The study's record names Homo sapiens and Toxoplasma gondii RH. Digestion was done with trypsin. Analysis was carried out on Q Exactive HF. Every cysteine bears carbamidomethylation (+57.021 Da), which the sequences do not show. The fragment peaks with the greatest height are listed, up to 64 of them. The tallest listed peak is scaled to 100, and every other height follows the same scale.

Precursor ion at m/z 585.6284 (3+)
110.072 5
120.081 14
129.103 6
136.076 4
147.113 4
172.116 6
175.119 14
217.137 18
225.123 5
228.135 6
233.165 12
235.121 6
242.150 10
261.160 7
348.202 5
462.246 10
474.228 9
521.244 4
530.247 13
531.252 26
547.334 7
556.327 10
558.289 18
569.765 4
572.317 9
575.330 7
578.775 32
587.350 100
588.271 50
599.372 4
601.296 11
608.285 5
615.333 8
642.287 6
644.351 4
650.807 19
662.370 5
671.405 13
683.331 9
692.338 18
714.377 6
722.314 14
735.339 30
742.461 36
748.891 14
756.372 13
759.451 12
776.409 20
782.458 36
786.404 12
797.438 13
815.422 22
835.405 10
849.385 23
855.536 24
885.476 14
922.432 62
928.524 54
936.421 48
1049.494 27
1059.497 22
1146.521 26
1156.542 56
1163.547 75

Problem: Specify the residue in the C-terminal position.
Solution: That is arginine (R).

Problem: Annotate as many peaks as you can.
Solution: y1 175.119, y4 474.228, y5 531.252, y6 588.271, y7 735.339, y8 849.385, y9 936.421, y10 1049.494, y11 1163.547, y12^2+ 650.807, y11-17 1146.521, y12-17^2+ 642.287, a2 217.137, internal-PLH 348.202, internal-PLHN 462.246, internal-PLHNL 575.330, H immonium 110.072, F immonium 120.081

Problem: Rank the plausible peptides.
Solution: MLPLHNLSNFGGPSDR
Estimated probability: 0.99

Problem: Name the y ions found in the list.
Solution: y1, y4, y5, y6, y7, y8, y9, y10, y11 and y12.